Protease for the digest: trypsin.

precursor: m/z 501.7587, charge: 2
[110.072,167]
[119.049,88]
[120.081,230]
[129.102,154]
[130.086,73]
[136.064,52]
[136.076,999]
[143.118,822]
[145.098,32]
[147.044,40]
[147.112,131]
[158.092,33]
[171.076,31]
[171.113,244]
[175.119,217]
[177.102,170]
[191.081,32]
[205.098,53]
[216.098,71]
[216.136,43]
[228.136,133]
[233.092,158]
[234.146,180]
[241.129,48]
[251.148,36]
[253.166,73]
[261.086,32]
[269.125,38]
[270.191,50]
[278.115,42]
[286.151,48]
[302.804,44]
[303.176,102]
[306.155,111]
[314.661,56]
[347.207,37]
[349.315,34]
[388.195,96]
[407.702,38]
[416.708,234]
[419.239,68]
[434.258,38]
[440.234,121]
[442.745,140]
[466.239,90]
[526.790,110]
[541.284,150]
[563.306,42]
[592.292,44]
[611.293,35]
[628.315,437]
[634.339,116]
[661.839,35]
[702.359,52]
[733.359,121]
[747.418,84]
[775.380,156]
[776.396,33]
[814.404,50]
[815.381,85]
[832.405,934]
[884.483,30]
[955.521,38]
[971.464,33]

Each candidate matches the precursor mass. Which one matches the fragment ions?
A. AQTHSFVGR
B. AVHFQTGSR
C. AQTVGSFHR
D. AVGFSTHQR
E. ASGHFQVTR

AVGFSTHQR, choice D.

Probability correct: 0.99
Marked peaks: 110.07 is imm H | 120.08 is imm F | 143.12 is a2 | 158.09 is y1-NH3 | 171.11 is b2 | 175.12 is y1 | 177.10 is int(GF-CO) | 205.10 is int(GF) | 228.14 is b3 | 286.15 is y2-NH3 | 303.18 is y2 | 314.66 is y5²⁺ | 388.20 is y6²⁺ | 407.70 is y7-H2O²⁺ | 416.71 is y7²⁺ | 440.23 is y3 | 466.24 is y8²⁺ | 541.28 is y4 | 611.29 is y5-NH3 | 628.32 is y5 | 775.38 is y6 | 814.40 is y7-H2O | 815.38 is y7-NH3 | 832.41 is y7